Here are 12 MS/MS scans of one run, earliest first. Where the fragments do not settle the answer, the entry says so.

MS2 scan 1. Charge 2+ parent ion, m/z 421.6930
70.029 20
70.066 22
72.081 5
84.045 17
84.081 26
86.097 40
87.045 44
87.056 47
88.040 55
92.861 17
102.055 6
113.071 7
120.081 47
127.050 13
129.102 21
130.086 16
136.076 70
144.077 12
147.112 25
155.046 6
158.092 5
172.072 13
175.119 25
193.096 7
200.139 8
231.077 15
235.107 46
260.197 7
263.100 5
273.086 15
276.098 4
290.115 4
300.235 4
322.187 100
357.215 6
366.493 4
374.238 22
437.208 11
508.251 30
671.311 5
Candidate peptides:
#1 NGYADFR (0.95)
Mods: none
Precursor error: -0.5 ppm
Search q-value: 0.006
Precursor neutral mass: 841.371 Da
Ions assigned: a1 = 87.056, D immonium = 88.040, F immonium = 120.081, Y immonium = 136.076, a2 = 144.077, b2-NH3 = 155.046, y1-NH3 = 158.092, b2 = 172.072, y1 = 175.119, internal-YA = 235.107, y2 = 322.187, y4 = 508.251, y5 = 671.311

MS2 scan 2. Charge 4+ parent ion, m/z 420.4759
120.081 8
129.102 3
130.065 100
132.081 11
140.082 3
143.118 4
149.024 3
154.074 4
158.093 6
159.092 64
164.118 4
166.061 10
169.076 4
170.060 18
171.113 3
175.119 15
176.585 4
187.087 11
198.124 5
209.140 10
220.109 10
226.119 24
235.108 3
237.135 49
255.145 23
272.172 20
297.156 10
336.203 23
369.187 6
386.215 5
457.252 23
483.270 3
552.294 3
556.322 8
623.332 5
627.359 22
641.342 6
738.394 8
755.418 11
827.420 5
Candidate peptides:
#1 VHVFSAWPQAVANPR (0.99)
Mods: none
Precursor error: +0.3 ppm
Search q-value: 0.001
Precursor neutral mass: 1677.874 Da
Ions assigned: F immonium = 120.081, internal-AV-CO = 143.118, y1-NH3 = 158.093, W immonium = 159.092, internal-AV = 171.113, y1 = 175.119, internal-PQ-CO = 198.124, a2 = 209.140, internal-PQ = 226.119, internal-FS = 235.108, b2 = 237.135, y2-NH3 = 255.145, y2 = 272.172, internal-PQA = 297.156, b3 = 336.203, y3-NH3 = 369.187, y3 = 386.215, y4 = 457.252, b4 = 483.270, b5-H2O = 552.294, y5 = 556.322, b6-H2O = 623.332, y6 = 627.359, b6 = 641.342, y7-NH3 = 738.394, y7 = 755.418, b7 = 827.420

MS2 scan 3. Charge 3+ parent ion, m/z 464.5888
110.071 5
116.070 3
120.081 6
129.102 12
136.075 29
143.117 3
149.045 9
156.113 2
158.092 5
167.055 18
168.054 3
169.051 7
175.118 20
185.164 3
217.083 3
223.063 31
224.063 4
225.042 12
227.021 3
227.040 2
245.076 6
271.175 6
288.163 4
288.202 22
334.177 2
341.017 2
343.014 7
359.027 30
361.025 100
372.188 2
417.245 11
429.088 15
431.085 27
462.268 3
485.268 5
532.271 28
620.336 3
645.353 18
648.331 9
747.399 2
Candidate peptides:
#1 DAKGLYVIDEIR (0.99)
Mods: none
Precursor error: -0.8 ppm
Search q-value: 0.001
Precursor neutral mass: 1390.745 Da
Ions assigned: Y immonium = 136.075, y1-NH3 = 158.092, y1 = 175.118, y2-NH3 = 271.175, y2 = 288.202, internal-GLY = 334.177, b4 = 372.188, y3 = 417.245, internal-KGLY = 462.268, b5 = 485.268, y4 = 532.271, a6 = 620.336, y5 = 645.353, b6 = 648.331, b7 = 747.399

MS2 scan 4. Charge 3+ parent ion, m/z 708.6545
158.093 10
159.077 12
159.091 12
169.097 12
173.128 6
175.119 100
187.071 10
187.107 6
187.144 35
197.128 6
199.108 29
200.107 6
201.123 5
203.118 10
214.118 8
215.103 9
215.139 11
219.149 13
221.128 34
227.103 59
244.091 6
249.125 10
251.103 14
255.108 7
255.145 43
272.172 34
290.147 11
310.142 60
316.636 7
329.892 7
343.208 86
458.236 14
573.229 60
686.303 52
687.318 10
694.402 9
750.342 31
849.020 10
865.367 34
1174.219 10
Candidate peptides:
#1 DRDADLPETFVDYEDAPR (0.90)
Mods: none
Precursor error: -1.3 ppm
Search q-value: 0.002
Precursor neutral mass: 2122.942 Da
Ions assigned: y1-NH3 = 158.093, internal-DA-CO = 159.077, internal-AP = 169.097, y1 = 175.119, internal-DA = 187.071, internal-VD-CO = 187.107, internal-PE-CO = 199.108, internal-VD = 215.103, internal-TF-CO = 221.128, internal-PE = 227.103, internal-TF = 249.125, b2-NH3 = 255.108, y2-NH3 = 255.145, y2 = 272.172, y3 = 343.208, y4 = 458.236, b5 = 573.229, b6 = 686.303, y6 = 750.342, y7 = 865.367

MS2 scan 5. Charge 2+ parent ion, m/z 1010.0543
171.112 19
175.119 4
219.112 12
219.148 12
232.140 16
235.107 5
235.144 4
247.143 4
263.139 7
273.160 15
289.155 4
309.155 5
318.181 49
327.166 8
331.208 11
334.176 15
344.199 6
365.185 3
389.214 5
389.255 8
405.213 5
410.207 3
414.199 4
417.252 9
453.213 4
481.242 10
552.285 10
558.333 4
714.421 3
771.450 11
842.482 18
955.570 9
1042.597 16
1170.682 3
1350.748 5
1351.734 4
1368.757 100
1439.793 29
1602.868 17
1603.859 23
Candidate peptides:
#1 VAFVYAPTQSLAGGVQVVGR (0.99)
Mods: none
Precursor error: -0.4 ppm
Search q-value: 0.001
Precursor neutral mass: 2018.094 Da
Ions assigned: b2 = 171.112, y1 = 175.119, internal-AF = 219.112, internal-FV-CO = 219.148, y2 = 232.140, internal-YA = 235.107, internal-VY-CO = 235.144, internal-FV = 247.143, internal-VY = 263.139, internal-PTQ-H2O = 309.155, b3 = 318.181, internal-PTQ = 327.166, y3 = 331.208, internal-VYA = 334.176, a4 = 389.255, internal-FVY = 410.207, internal-PTQS = 414.199, b4 = 417.252, internal-AFVY = 481.242, y5 = 558.333, y7 = 714.421, y8 = 771.450, y9 = 842.482, y10 = 955.570, y11 = 1042.597, y14-H2O = 1350.748, y14-NH3 = 1351.734, y14 = 1368.757, y15 = 1439.793, y16 = 1602.868, y16 M+1 = 1603.859

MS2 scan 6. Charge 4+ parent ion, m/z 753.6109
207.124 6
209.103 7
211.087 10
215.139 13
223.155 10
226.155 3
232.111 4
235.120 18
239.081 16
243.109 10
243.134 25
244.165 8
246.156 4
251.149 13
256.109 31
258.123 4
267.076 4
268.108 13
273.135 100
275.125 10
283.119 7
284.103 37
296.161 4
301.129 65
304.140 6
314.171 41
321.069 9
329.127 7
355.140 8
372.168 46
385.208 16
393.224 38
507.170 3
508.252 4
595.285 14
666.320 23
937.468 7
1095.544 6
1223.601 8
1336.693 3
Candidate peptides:
#1 NWAIEAIC(cam)C(cam)VAPHHIQGTGTISSDFAR (0.60)
Precursor neutral mass: 3010.414 Da
Ions assigned: internal-PH-CO = 207.124, internal-TI = 215.139, internal-HI-CO = 223.155, internal-PH = 235.120, internal-IE = 243.134, y2 = 246.156, internal-HI = 251.149, internal-WA = 258.123, a2 = 273.135, internal-HH = 275.125, b2-H2O = 283.119, b2-NH3 = 284.103, internal-AIE-H2O = 296.161, b2 = 301.129, internal-AIE = 314.171, internal-C(cam)C(cam) = 321.069, b3-NH3 = 355.140, b3 = 372.168, internal-AIEA = 385.208, y3 = 393.224, y4 = 508.252, y5 = 595.285

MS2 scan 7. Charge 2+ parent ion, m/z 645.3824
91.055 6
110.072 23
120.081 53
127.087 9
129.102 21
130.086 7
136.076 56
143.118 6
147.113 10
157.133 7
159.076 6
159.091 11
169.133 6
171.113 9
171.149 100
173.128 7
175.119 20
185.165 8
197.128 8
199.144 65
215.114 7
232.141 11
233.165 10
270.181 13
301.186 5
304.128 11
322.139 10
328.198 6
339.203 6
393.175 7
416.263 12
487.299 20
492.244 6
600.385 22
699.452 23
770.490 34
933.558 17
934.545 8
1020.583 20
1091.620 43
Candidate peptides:
#1 VVASYAVLAAIGR (0.99)
Mods: none
Precursor error: -0.1 ppm
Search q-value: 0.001
Precursor neutral mass: 1288.750 Da
Ions assigned: Y immonium = 136.076, internal-VA-CO = 143.118, internal-AS = 159.076, internal-VA = 171.113, a2 = 171.149, y1 = 175.119, b2 = 199.144, y2-NH3 = 215.114, y2 = 232.141, b3 = 270.181, internal-ASY-H2O = 304.128, internal-ASY = 322.139, y3-NH3 = 328.198, b4-H2O = 339.203, internal-ASYA = 393.175, y4 = 416.263, y5 = 487.299, y6 = 600.385, y7 = 699.452, y8 = 770.490, y9 = 933.558, y10 = 1020.583, y11 = 1091.620

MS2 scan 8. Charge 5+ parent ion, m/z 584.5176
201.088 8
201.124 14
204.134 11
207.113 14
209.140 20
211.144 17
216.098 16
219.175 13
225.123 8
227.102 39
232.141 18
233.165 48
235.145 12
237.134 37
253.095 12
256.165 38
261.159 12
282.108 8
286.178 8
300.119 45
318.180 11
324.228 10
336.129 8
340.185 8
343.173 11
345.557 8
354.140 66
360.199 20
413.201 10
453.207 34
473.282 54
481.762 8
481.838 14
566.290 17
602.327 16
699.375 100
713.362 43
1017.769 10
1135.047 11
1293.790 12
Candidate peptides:
#1 TDHVLFIASGAFHVAKPSDLLPELQGR (0.90)
Mods: none
Precursor error: +2.3 ppm
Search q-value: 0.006
Precursor neutral mass: 2917.552 Da
Ions assigned: internal-HV-CO = 209.140, internal-LP = 211.144, internal-ASG = 216.098, internal-PE = 227.102, y2 = 232.141, internal-LF-CO = 233.165, internal-HV = 237.134, internal-DH = 253.095, internal-LF = 261.159, internal-PSD-H2O = 282.108, internal-PSD = 300.119, internal-LLP = 324.228, b3-H2O = 336.129, internal-LPE = 340.185, y3-NH3 = 343.173, b3 = 354.140, y3 = 360.199, internal-PSDL = 413.201, b4 = 453.207, y4 = 473.282, b5 = 566.290, y5 = 602.327, y6 = 699.375, b6 = 713.362

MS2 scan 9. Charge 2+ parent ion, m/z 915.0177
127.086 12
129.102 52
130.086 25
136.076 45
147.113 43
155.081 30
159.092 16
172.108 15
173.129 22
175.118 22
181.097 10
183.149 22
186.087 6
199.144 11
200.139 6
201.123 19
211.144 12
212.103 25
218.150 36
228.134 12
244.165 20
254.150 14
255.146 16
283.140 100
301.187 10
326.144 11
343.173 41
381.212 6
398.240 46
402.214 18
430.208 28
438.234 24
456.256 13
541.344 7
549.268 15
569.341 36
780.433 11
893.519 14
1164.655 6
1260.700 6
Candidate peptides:
#1 RADLIPNLVATVQGYAK (0.99)
Mods: none
Precursor error: +0.1 ppm
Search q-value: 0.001
Precursor neutral mass: 1828.021 Da
Ions assigned: y1-H2O = 129.102, y1-NH3 = 130.086, Y immonium = 136.076, y1 = 147.113, y2-H2O = 200.139, y2-NH3 = 201.123, y2 = 218.150, b3-NH3 = 326.144, b3 = 343.173, y3 = 381.212, internal-NLVA = 398.240, y4 = 438.234, b4 = 456.256, a5 = 541.344, y5-NH3 = 549.268, b5 = 569.341, b7 = 780.433, b8 = 893.519, y12 = 1260.700

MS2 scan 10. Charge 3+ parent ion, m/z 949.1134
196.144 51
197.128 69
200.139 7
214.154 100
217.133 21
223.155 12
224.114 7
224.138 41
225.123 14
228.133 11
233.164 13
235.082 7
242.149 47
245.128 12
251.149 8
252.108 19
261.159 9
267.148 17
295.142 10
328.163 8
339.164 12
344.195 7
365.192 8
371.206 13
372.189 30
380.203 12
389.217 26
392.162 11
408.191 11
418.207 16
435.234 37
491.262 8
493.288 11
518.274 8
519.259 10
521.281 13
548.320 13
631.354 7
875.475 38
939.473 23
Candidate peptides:
#1 QLFFLGVNHIC(cam)M(ox)DWEPFM(ox)LPYR (0.60)
Precursor neutral mass: 2844.318 Da
Ions assigned: a2 = 214.154, internal-PF-CO = 217.133, internal-HI-CO = 223.155, internal-NH-CO = 224.114, b2-H2O = 224.138, b2-NH3 = 225.123, internal-LF-CO = 233.164, b2 = 242.149, internal-PF = 245.128, internal-HI = 251.149, internal-NH = 252.108, internal-LF = 261.159, internal-FF-CO = 267.148, internal-FF = 295.142, internal-NHI = 365.192, b3-H2O = 371.206, b3-NH3 = 372.189, b3 = 389.217, internal-PFM(ox) = 392.162, y3-NH3 = 418.207, y3 = 435.234, b4-H2O = 518.274, b4-NH3 = 519.259, y4 = 548.320, b5-H2O = 631.354, y7-CH4SO = 875.475, y7 = 939.473

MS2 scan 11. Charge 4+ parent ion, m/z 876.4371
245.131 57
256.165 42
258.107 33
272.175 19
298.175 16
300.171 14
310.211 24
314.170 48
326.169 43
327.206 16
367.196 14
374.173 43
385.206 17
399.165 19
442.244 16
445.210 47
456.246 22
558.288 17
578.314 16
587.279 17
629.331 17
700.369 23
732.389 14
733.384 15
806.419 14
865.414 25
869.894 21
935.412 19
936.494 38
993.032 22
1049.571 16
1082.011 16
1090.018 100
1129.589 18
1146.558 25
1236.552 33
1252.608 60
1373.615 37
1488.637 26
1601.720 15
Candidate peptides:
#1 MIEALAAIWPDIPLVMHLDH(ox)GNAEATC(cam)ASAIR (0.85)
Mods: oxidation on H20 and carbamidomethylation on C27
Precursor error: -0.4 ppm
Precursor neutral mass: 3501.719 Da
Ions assigned: b2 = 245.131, internal-ALA = 256.165, internal-IW-CO = 272.175, internal-IW = 300.171, internal-PLV = 310.211, internal-IEA = 314.170, internal-PDI = 326.169, b3 = 374.173, internal-EALA = 385.206, internal-WPD = 399.165, internal-AAIW = 442.244, b4 = 445.210, b5 = 558.288, b6 = 629.331, b7 = 700.369, y16^2+ = 869.894, y17^2+ = 935.412, y20^2+ = 1090.018, y21^2+ = 1146.558, y23^2+ = 1252.608, y13 = 1373.615, y14 = 1488.637, y15 = 1601.720

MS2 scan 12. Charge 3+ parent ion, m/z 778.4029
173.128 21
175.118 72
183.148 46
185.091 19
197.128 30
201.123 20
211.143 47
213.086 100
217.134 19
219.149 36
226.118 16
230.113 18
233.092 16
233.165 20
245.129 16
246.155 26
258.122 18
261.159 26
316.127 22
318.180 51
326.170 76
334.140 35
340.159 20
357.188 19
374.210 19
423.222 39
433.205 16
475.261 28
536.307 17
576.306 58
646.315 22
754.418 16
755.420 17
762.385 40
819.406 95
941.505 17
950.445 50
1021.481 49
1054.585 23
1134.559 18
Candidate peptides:
#1 YSTVGGVPLPDLIAMGWTTQAR (0.90)
Mods: none
Precursor error: -0.7 ppm
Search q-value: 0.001
Precursor neutral mass: 2332.187 Da
Ions assigned: internal-TV-CO = 173.128, y1 = 175.118, internal-PL-CO = 183.148, internal-PD-CO = 185.091, internal-VP = 197.128, internal-TV = 201.123, internal-PL = 211.143, internal-PD = 213.086, internal-TQ = 230.113, b2-H2O = 233.092, y2 = 246.155, internal-LPD = 326.170, b3-H2O = 334.140, y3-NH3 = 357.188, y3 = 374.210, internal-PLPD = 423.222, b4-H2O = 433.205, y4 = 475.261, internal-PLPDL = 536.307, y5 = 576.306, b7-H2O = 646.315, y6 = 762.385, y7 = 819.406, y8 = 950.445, y9 = 1021.481, y10 = 1134.559

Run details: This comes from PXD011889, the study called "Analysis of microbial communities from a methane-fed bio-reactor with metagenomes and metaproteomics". Sample details: organism: bioreactor microbial community (Methylocystis, Pseudoxanthomonas, Meiothermus); treatment: methane with selenate as electron acceptor. The peptides result from digestion with trypsin. These are HCD spectra acquired on Q Exactive Plus.